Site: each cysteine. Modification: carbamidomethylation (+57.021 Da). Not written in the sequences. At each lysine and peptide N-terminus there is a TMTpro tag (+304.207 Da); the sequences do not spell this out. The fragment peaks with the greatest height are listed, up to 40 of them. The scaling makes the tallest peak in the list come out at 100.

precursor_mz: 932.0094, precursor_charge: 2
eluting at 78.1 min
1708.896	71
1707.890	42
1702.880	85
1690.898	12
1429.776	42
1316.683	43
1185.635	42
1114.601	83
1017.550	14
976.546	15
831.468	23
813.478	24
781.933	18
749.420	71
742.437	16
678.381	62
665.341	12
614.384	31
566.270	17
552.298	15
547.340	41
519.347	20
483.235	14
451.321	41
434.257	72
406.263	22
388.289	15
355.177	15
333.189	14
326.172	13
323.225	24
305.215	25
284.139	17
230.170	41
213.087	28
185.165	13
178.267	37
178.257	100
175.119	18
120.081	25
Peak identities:
175.12,y1 +R
333.19,y3 +TG
831.47,y8
1017.55,y9 +W
1114.60,y10 +P
1185.64,y11 +A
1316.68,y12 +M
1429.78,y13 +I
434.26,b1 +E
547.34,b2 +I
678.38,b3 +M
749.42,b4 +A
406.26,a1
519.35,a2
284.14,int(PW)
355.18,int(APW)
483.24,int(PWAQ)
305.22,whole tag
Rank 1: EIMAPWAQTVVTGR (high, 99%)
PTMs: only the fixed ones; Chemical formula: C77[13C]7H136N20[15N]2O23S; Theoretical neutral mass: 1862.0045 Da; Protein match: Acetyl-CoA carboxylase 2 (Acacb, E9Q4Z2); Location: 2063-2076; Neutral mass: 1862.004 Da

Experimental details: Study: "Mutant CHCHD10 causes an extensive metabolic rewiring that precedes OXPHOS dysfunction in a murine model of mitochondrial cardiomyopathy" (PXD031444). The sample analysed here came from Mus musculus. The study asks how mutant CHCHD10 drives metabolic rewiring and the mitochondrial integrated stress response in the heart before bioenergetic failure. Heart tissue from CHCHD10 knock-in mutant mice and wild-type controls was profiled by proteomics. Conditions of this sample: material: heart. For digestion, trypsin was used. Instrument: Orbitrap Fusion Lumos; fragmentation: HCD.